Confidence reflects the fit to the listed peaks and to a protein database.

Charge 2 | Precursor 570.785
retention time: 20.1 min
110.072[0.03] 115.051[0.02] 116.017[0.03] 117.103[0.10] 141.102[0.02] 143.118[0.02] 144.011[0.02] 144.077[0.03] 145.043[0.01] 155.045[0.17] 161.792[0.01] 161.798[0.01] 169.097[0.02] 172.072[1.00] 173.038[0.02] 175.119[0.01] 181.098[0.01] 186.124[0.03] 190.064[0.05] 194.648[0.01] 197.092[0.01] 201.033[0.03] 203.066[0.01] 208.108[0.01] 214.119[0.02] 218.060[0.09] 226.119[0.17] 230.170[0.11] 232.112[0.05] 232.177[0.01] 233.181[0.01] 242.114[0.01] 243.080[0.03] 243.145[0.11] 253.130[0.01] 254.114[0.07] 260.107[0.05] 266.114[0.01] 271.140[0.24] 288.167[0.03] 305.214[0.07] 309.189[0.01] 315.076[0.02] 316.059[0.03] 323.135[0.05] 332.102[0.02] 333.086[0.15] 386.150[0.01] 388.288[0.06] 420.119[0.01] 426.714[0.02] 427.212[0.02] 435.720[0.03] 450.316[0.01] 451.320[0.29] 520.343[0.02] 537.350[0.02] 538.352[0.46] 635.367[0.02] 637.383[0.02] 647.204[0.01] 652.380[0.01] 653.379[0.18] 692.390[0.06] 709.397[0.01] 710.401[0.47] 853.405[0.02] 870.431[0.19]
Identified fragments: a(2) (144.077); b(2)-17 (155.045); b(2) (172.072); NV-28 internal (186.124); C[Carbamidomethyl]G-28 internal (190.064); DS internal (203.066); NV internal (214.119); C[Carbamidomethyl]G internal (218.060); VC[Carbamidomethyl]-28 internal (232.112); a(3) (243.145); b(3)-18 (253.130); b(3)-17 (254.114); VC[Carbamidomethyl] internal (260.107); b(3) (271.140); cleaved tag (305.214); C[Carbamidomethyl]GD internal (333.086); C[Carbamidomethyl]GDS internal (420.119); y(5)-18(2+) (426.714); y(5)(2+) (435.720); y(1) (451.320); y(2)-18 (520.343); y(2) (538.352); y(3)-18 (635.367); y(3) (653.379); y(4)-18 (692.390); y(4) (710.401); y(5)-17 (853.405); y(5) (870.431)
Leading candidate: GNVC[Carbamidomethyl]GDSK[TMTpro] 99%
Mods: carbamidomethylation on C4 and a TMTpro tag on K8
Calculated monoisotopic mass: 1139.5566 Da
Explained intensity: 78%
Species: Homo sapiens

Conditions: Organism: Homo sapiens. Sample conditions: strain: PC3; fraction: 18. The sample was digested using trypsin. The spectra come from Q Exactive, and fragmentation was by HCD.